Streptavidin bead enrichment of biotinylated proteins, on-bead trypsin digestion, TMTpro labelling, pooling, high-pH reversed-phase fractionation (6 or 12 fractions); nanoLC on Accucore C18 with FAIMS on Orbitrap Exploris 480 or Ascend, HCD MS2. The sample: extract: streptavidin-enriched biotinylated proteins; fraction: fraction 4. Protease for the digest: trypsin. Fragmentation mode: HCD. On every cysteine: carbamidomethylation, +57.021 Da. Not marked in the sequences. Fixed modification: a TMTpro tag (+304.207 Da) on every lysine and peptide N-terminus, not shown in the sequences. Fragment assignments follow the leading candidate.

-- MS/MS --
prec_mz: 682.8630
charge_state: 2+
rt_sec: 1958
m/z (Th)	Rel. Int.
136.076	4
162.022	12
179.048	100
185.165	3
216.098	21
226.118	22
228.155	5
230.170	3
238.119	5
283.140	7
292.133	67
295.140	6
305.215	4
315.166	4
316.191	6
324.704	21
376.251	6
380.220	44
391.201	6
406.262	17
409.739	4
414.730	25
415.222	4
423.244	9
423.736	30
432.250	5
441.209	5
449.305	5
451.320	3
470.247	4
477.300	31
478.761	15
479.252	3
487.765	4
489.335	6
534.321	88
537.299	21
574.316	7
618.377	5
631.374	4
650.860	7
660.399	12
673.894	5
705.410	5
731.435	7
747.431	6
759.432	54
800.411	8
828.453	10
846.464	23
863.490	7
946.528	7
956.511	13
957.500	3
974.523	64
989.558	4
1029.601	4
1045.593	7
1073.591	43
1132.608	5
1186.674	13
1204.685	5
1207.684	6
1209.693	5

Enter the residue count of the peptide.
10 amino acid residues.

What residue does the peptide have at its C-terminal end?
The residue is cysteine (C).

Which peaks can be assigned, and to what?
179.048 y(1)+, 216.098 internal QS, 226.118 internal PQ, 283.140 internal GPQ, 292.133 y(2)+, 305.215 whole tag, 315.166 internal SQV, 391.201 y(3)+, 406.262 b(1)+, 441.209 internal PQSQ, 449.305 a(2)+, 477.300 b(2)+, 534.321 b(3)+, 631.374 b(4)+, 731.435 a(5)+, 759.432 b(5)+, 828.453 b(6)-H2O+, 846.464 b(6)+, 946.528 a(7)+, 956.511 b(7)-H2O+, 957.500 b(7)-NH3+, 974.523 b(7)+, 1045.593 a(8)+, 1073.591 b(8)+, 1186.674 b(9)+

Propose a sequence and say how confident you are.
1. TAGPQSQVLC	0.99

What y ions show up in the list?
y1, y2 and y3.

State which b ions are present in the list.
b1, b2, b3, b4, b5, b6, b7, b8 and b9.

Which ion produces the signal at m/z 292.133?
m/z 292.133 = y(2)+; the last 2 residues (LC), charge 1+.

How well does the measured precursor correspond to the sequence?
By calculation the m/z is 682.8618, which means an error of +1.8 ppm.